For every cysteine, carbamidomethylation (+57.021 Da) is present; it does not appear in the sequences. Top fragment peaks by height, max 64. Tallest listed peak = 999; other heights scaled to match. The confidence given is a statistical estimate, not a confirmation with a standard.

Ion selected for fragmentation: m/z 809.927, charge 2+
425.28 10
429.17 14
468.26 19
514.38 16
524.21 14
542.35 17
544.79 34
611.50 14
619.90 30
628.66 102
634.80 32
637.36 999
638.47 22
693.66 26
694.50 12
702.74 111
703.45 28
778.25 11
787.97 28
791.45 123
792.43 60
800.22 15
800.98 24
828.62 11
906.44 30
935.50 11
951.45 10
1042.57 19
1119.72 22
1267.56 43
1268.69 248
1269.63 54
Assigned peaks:
791.45  y6
906.44  y7
1268.69  y10
634.80  y10^2
702.74  y11^2
828.62  b7
800.98  p-H2O^2
792.43  y6 isotope
1269.63  y10 isotope
Sequence: TLK[Label:13C(6)15N(2)]PEK[Label:13C(6)15N(2)]DGLFCER[Label:13C(6)15N(4)] (confidence 0.90)
Mods: a heavy SILAC label on K3, a heavy SILAC label on K6 and a heavy SILAC label on R13
Calculated mass: 1617.8395 Da
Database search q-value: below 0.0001

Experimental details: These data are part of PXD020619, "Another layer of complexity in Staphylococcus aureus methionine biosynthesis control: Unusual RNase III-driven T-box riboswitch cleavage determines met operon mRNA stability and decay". The sample was sourced from Staphylococcus aureus subsp. aureus str. Newman. Conditions of this sample: strain: Newman; material: cells; medium: chemically defined medium without methionine; treatment: methionine addition after methionine deprivation; dose: 10 mM methionine. Proteins were cut into peptides with trypsin. Fragment tolerance: 0.5 m/z.